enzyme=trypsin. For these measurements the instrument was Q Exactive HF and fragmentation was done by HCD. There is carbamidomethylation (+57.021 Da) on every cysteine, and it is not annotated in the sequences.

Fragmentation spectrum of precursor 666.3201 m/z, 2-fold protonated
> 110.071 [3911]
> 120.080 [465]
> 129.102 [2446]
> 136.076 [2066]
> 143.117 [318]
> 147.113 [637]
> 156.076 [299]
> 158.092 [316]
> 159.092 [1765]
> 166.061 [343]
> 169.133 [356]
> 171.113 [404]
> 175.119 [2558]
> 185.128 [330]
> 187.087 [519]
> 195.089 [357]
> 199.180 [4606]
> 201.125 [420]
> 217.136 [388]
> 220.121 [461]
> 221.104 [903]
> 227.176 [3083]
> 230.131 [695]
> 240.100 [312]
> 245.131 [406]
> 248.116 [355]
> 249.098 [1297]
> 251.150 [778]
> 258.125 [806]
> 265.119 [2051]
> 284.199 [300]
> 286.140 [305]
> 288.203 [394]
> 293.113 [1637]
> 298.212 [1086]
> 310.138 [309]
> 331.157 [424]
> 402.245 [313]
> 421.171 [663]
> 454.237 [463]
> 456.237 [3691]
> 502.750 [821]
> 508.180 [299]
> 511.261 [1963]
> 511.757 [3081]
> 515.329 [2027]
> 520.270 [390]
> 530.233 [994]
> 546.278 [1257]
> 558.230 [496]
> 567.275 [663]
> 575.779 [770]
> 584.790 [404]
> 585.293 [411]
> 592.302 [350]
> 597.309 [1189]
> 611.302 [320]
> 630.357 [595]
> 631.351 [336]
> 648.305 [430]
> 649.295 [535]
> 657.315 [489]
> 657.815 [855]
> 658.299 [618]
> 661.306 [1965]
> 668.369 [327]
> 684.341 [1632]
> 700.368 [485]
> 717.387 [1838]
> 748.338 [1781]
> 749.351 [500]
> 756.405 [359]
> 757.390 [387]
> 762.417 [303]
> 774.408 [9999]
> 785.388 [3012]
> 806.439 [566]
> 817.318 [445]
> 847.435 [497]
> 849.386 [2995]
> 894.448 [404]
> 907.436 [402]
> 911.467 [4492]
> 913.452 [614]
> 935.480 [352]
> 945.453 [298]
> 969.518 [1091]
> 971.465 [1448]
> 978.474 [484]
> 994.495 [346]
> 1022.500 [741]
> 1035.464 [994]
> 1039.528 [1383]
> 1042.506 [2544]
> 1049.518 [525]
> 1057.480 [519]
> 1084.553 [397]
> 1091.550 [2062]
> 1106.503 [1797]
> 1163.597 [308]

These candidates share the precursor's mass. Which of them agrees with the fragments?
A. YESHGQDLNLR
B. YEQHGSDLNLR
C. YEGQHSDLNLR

Answer: B
Number of matched b and y ions: 10 for A, 16 for B and 11 for C.

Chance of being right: 99%
What each peak is:
ion	m/z
y1	175.119
y2	288.203
y3	402.245
y4	515.329
y5	630.357
y6	717.387
y7	774.408
y8	911.467
y8^2+	456.237
y9	1039.528
y9^2+	520.270
y10^2+	584.790
b2	293.113
b3	421.171
b4	558.230
b7	817.318
y1-NH3	158.092
y6-NH3	700.368
y7-H2O	756.405
y7-NH3	757.390
y8-NH3	894.448
y9-NH3	1022.500
y9-H2O^2+	511.261
y9-NH3^2+	511.757
y10-H2O^2+	575.779
a2	265.119
a4	530.233
parent-H2O^2+	657.315
internal HG	195.089
immonium H	110.071
immonium Y	136.076
y10^2+ iso1	585.293